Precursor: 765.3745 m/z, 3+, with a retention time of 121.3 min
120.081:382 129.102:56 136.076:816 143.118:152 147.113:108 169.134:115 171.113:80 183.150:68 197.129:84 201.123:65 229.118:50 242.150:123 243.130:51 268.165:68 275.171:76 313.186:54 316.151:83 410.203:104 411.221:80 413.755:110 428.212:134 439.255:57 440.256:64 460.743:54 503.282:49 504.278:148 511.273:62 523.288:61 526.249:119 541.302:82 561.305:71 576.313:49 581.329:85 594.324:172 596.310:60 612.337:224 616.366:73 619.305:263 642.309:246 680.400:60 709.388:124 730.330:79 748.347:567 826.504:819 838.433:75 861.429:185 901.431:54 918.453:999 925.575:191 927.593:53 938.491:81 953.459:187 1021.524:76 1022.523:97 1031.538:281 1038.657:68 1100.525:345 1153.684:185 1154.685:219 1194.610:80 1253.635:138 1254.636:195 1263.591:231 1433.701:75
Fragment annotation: 147.113 [y1], 275.171 [y2], 504.278 [y4], 619.305 [y5], 748.347 [y6], 861.429 [y7], 918.453 [y8], 1031.538 [y9], 1194.610 [y10], 242.150 [b3], 313.186 [b4], 428.212 [b5], 596.310 [b7], 709.388 [b8], 838.433 [b9], 953.459 [b10], 1100.525 [b11], 1263.591 [b12], 1433.701 [b14], 129.102 [y1-H2O], 730.330 [y6-H2O], 901.431 [y8-NH3], 410.203 [b5-H2O], 143.118 [internal-GL-CO], 171.113 [internal-GL], 411.221 [internal-PALE], 526.249 [internal-PALED], 120.081 [immonium F], 136.076 [immonium Y]
Best match: AGLADPALEDFYLGIEDTQQK
Confidence: almost certain, 99%
Could also be: n/a
PTMs: none; Error: -4.2 ppm; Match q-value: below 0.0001

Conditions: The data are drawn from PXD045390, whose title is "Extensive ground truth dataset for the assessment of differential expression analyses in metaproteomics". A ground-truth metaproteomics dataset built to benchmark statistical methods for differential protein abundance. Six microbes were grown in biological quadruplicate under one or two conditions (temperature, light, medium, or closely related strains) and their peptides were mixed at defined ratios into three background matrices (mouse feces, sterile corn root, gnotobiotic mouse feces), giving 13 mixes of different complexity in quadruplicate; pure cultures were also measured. The protein sample was treated with trypsin for digestion. Fragmentation by HCD; spectra measured on Orbitrap Exploris 480.